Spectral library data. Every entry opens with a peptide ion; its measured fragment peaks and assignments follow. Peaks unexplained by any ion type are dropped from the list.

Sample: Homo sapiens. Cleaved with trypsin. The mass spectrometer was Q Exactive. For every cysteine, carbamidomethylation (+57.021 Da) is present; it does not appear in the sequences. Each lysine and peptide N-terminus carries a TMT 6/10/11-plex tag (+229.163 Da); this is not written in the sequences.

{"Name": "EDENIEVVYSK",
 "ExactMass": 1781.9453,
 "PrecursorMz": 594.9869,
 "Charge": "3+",
 "mz": [1058.513,959.446,942.420,931.450,830.404,824.503,802.409,725.435,717.321,689.326,626.367,608.357,603.279,575.284,474.237,463.305,376.274,359.211,230.169,136.075],
 "RelativeIntensity": [7,49,3,8,29,7,17,14,100,16,55,3,29,7,23,54,29,7,38,23],
 "label": ["b7","b6","b6-17","a6","b5","y5","a5","y4","b4","a4","y3","y3-18","b3","a3","b2","y2","y1","b1","cleaved tag","imm Y"]}
Chance of being right: 0.99

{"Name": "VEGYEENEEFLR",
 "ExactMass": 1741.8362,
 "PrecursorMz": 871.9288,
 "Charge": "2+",
 "mz": [1050.496,936.445,807.404,678.364,458.281,435.270,373.135,329.237,301.243,288.201,271.176,259.091,244.092,230.170,175.118,136.075,120.080,112.087],
 "RelativeIntensity": [9,22,30,14,14,13,8,12,19,7,8,9,9,100,58,26,25,7],
 "label": ["b7","b6","b5","b4","b2","y3","internal EEN","b1","a1","y2","y2-17","internal EE","internal EN","cleaved tag","y1","imm Y","imm F","imm R-17"]}
Chance of being right: 0.99

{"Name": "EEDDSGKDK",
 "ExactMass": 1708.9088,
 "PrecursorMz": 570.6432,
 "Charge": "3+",
 "mz": [805.342,718.308,676.360,667.827,617.346,603.281,554.324,496.810,491.303,488.254,460.261,453.294,376.275,359.212,331.217,230.170],
 "RelativeIntensity": [3,30,6,8,4,24,5,16,10,9,6,3,44,15,12,100],
 "label": ["b5","b4","y8(2+)","b8(2+)","internal DSGK","b3","y6(2+)","y5(2+)","y2","b2","a2","y4(2+)","y1","b1","a1","cleaved tag"]}
Chance of being right: 0.99